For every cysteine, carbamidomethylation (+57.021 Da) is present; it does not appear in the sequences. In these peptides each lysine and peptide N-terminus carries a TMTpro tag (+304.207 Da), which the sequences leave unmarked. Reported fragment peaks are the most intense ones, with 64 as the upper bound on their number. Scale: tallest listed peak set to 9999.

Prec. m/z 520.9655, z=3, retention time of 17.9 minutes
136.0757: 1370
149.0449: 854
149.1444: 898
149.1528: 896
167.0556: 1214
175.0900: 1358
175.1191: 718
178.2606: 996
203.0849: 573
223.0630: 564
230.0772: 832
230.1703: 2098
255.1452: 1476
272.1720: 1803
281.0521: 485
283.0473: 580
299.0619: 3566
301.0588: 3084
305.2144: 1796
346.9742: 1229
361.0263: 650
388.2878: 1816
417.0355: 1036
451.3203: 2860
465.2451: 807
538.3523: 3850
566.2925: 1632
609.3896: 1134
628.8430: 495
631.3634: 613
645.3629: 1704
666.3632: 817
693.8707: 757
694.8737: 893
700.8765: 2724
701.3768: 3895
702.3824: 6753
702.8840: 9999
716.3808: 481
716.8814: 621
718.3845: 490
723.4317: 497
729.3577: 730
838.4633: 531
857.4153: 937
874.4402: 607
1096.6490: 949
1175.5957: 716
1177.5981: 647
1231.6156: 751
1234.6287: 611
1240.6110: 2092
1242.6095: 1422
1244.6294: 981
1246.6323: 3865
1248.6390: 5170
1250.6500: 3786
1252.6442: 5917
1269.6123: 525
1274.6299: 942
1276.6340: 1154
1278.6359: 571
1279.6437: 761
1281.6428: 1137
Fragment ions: 175.1191 y1, 272.1720 y2, 1096.6490 y6, 465.2451 b1, 566.2925 b2, 729.3577 b3, 857.4153 b4, 645.3629 b5(2+), 255.1452 y2-NH3, 136.0757 imm. Y, 305.2144 tag ion
Likeliest peptide: CTYQKPR, probability 0.90
PTMs: only the fixed ones | Chemical formula: C56[13C]14H115N15[15N]4O18S | Error: +0.5 ppm | Protein: Laminin subunit alpha-2 (Lama2, Q60675) | Residues: 2706-2712 | Precursor neutral mass: 1559.875 Da | Order not fixed by the main ion series: none

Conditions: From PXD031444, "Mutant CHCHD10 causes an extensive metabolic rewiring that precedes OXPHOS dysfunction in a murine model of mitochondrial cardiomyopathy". Sample organism: Mus musculus. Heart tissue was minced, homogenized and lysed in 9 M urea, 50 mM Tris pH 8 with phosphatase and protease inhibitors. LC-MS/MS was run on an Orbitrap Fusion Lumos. Experimental condition: material: heart. For digestion, trypsin was used. Instrument and fragmentation method: Orbitrap Fusion Lumos, HCD.